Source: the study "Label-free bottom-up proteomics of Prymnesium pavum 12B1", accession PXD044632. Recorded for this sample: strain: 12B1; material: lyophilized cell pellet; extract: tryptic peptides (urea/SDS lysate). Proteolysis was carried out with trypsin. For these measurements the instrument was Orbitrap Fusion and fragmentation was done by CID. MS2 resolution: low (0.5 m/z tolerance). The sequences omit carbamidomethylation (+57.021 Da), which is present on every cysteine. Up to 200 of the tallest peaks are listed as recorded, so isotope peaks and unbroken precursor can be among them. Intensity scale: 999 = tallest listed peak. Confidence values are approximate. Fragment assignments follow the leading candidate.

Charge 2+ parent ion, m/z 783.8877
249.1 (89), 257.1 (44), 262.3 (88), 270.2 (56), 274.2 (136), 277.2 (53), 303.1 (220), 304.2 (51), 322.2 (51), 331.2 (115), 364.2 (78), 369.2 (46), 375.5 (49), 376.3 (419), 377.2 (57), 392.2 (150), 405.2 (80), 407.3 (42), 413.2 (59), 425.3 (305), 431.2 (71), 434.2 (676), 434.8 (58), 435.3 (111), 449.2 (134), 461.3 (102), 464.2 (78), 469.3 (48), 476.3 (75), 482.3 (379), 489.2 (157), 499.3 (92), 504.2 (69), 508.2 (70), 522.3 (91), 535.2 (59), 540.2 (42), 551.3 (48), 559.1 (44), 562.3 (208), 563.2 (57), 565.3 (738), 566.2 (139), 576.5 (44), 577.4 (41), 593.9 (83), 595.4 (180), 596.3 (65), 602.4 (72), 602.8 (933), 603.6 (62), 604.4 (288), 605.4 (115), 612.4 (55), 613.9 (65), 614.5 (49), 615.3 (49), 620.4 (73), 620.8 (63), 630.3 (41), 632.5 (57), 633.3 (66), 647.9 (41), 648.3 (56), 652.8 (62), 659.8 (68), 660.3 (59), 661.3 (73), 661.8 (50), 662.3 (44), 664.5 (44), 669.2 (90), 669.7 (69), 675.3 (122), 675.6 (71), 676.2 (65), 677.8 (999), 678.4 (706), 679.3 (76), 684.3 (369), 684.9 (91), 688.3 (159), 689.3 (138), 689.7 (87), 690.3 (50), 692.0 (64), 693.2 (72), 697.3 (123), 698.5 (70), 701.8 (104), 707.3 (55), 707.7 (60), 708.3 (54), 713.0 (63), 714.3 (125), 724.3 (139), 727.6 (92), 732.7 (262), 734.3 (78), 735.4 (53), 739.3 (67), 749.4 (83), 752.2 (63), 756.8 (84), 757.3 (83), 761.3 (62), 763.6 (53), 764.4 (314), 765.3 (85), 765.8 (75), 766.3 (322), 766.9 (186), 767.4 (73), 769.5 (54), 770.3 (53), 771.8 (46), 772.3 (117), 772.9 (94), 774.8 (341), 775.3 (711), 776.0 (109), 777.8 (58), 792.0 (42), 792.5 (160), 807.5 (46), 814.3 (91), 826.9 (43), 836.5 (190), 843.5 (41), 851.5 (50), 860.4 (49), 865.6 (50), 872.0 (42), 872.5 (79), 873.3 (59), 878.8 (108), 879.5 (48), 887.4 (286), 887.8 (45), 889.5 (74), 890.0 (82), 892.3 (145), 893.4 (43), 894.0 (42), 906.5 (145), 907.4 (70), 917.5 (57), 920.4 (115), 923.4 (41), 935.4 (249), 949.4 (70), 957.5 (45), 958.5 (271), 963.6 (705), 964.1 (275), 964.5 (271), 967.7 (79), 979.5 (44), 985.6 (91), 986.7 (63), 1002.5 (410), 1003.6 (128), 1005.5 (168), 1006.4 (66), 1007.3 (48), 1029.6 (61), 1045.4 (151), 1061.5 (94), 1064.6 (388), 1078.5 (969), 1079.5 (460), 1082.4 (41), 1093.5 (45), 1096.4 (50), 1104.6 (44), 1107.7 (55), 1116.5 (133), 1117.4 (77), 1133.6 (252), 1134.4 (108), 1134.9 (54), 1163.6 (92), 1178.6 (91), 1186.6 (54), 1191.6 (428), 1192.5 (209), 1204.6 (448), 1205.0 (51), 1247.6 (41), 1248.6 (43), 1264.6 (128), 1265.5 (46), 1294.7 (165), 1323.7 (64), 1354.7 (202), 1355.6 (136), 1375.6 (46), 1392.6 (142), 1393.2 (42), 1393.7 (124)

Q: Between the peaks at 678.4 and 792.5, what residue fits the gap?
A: It works out to 114.1, which fits asparagine (N) (residue mass 114.0).

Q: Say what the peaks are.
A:
303.1: y2
434.2: y3
565.3: y4
678.4: y5
792.5: y6
906.5: y7
963.6: y8
482.3: y8++
1078.5: y9
1191.6: y10
1354.7: y11
677.8: y11++
376.3: b3
489.2: b4
604.4: b5
1002.5: b9
1133.6: b10
1264.6: b11
660.3: y5-H2O
757.3: b7-H2O
872.5: b8-NH3
1116.5: b10-NH3
1247.6: b11-NH3
461.3: a4
774.8: p-H2O++
377.2: b3 M+1
566.2: y4 M+1
605.4: b5 M+1
679.3: y5 M+1
907.4: y7 M+1
1003.6: b9 M+1
1079.5: y9 M+1
1117.4: b10-NH3 M+1
1192.5: y10 M+1
1265.5: b11 M+1
1355.6: y11 M+1

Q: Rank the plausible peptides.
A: VIYIDGNNLMMQR, 99%

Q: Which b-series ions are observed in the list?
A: b3, b4, b5, b9, b10 and b11.

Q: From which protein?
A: NYN domain-containing protein (AB1Y20_013450, A0AB34IHS0), residues 51 to 63.

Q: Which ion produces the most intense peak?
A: For m/z 677.8, the assignment is y11++: the last 11 residues (YIDGNNLMMQR), charge 2+.